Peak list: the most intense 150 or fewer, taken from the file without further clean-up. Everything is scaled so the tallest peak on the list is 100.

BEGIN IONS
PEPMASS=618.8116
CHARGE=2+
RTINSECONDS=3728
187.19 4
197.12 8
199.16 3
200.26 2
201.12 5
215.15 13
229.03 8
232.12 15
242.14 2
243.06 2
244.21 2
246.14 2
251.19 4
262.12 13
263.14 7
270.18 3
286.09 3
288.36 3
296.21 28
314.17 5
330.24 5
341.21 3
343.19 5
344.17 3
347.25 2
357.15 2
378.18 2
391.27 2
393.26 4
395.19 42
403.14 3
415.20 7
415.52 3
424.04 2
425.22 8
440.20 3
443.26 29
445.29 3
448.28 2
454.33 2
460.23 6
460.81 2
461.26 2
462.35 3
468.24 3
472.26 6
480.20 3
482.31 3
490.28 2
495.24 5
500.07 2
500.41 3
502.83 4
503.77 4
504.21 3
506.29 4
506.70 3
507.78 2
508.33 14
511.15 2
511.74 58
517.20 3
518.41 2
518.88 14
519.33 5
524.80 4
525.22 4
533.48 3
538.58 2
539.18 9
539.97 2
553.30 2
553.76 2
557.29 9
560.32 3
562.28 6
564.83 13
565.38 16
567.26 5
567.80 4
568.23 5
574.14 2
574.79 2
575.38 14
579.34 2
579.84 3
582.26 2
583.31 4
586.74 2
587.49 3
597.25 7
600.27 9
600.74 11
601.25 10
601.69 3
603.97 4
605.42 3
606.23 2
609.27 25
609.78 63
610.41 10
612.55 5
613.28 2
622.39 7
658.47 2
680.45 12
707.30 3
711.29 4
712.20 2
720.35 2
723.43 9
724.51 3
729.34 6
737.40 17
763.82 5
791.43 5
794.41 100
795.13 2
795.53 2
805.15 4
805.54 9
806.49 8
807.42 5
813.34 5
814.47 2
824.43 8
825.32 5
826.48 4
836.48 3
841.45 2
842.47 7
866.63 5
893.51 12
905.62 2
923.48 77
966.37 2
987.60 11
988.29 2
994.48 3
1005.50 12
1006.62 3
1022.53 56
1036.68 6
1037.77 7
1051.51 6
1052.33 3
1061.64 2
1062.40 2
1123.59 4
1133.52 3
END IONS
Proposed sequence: LTVEGDNLYGR - 0.99
Formula: C53H85N15O19
Calculated mass: 1235.6146 Da
Precursor error: -4.8 ppm
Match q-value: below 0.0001
Organism: Prymnesium parvum
Precursor neutral mass: 1235.609 Da
Stretches of unproven order: G10-R11
Fragment assignments: 794.41 = y7, 923.48 = y8, 609.78 = precursor-H2O²⁺, 511.74 = y9²⁺, 1022.53 = y9, 395.19 = y3, 443.26 = b4, 296.21 = b3-H2O, 737.40 = y6, 232.12 = y2, 508.33 = y4, 215.15 = b2, 1005.50 = b9, 987.60 = b9-H2O, 824.43 = b8-H2O, 425.22 = b4-H2O, 197.12 = b2-H2O, 842.47 = b8, 622.39 = y5, 729.34 = b7, 314.17 = b3, 825.32 = b8-H2O isotope, 1123.59 = y10, 187.19 = a2, 482.31 = b5-H2O, 1006.62 = b9 isotope, 490.28 = y4-H2O, 720.35 = y6-NH3, 378.18 = y3-NH3

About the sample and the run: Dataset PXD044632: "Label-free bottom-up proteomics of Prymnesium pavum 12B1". The biological material was derived from Prymnesium parvum. Conditions of this sample: strain: 12B1; material: lyophilized cell pellet; extract: tryptic peptides (urea/SDS lysate). Digestion enzyme: trypsin. Acquired on Orbitrap Fusion with CID. Fragment masses are of low resolution, good to about 0.5 m/z.